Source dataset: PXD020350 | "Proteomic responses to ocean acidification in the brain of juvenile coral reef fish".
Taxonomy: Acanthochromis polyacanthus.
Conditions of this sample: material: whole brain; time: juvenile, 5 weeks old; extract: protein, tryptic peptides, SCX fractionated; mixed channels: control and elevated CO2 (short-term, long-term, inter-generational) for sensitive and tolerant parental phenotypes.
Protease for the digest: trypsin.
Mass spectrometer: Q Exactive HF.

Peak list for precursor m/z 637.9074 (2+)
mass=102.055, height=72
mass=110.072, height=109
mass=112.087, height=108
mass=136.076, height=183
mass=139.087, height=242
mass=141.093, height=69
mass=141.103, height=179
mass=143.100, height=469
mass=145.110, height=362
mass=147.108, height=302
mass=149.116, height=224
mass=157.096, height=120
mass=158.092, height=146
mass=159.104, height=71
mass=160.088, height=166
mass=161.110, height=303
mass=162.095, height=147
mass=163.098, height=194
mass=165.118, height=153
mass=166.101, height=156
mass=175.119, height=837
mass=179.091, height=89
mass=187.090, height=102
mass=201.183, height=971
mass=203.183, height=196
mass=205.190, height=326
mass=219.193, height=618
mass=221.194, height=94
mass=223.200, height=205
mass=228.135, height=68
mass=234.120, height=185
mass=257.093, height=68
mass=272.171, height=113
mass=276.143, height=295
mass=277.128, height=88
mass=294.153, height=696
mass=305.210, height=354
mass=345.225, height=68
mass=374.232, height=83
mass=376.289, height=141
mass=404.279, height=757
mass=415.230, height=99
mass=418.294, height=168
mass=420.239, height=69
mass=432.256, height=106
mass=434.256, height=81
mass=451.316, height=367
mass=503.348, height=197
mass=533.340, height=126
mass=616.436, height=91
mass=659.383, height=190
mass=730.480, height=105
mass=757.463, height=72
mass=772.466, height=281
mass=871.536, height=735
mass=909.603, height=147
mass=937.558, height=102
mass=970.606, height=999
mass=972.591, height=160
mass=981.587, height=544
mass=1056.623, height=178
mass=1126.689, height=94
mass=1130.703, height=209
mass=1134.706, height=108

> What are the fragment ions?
[(112.087, "imm R-NH3"), (158.092, "y1-NH3+"), (175.119, "y1+"), (305.210, "whole tag"), (345.225, "y3+"), (376.289, "a1+"), (404.279, "b1+"), (415.230, "y4-NH3+"), (432.256, "y4+"), (503.348, "b2+"), (616.436, "b3+"), (659.383, "y6+"), (730.480, "b4+"), (772.466, "y7+"), (871.536, "y8+")]

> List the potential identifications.
[+304.2054]-VVINISGLR, near certain

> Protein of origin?
Potassium voltage-gated channel subfamily A member 3 (A0A3Q1GVD5), residues 76 to 84 (other genes whose proteins hold it: 4).

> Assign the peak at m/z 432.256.
Peak at m/z 432.256, assigned y4+: the last 4 residues (SGLR), charge 1+.

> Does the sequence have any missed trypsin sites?
The peptide contains none.

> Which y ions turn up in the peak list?
y1, y3, y4, y6, y7 and y8.